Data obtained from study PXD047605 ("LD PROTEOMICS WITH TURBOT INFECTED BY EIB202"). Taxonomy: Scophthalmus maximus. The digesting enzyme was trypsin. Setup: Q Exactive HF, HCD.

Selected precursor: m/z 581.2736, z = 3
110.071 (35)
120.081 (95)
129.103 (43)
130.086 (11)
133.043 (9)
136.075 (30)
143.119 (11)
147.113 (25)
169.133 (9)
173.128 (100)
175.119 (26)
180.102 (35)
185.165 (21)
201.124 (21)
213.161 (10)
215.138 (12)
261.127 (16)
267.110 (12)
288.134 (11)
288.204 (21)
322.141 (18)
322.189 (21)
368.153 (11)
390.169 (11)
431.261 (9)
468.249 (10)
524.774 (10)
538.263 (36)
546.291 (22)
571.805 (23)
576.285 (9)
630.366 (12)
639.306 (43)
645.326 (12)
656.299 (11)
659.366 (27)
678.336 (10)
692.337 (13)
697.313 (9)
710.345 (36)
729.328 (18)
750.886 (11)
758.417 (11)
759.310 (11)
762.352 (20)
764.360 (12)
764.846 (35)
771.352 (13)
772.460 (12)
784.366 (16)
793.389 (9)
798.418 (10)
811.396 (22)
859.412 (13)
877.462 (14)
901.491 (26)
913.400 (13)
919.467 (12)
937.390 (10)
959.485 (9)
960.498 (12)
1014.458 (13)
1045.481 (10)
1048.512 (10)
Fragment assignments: 110.071 = immonium H, 120.081 = immonium F, 173.128 = a2, 175.119 = y1, 201.124 = b2, 215.138 = internal IT, 267.110 = internal EH, 322.189 = y2, 538.263 = y4, 639.306 = y5, 656.299 = y11++, 692.337 = y6-H2O, 697.313 = b6, 710.345 = y6, 762.352 = y13-H2O++, 771.352 = y13++, 793.389 = y7-H2O, 811.396 = y7, 913.400 = b8-H2O, 1014.458 = b9-H2O, 1045.481 = y9
Matches:
  SITEHESFTATSEFR: 99%
Monoisotopic mass: 1740.7955 Da; Intensity explained: 46%; Cleavages seen: 9 of 14; Observed mass: 1740.799 Da; Termini: one end was not made by the enzyme; Stretches of unproven order: S1-I2, T3-E4, H5-E6, S7-F8, S12-E13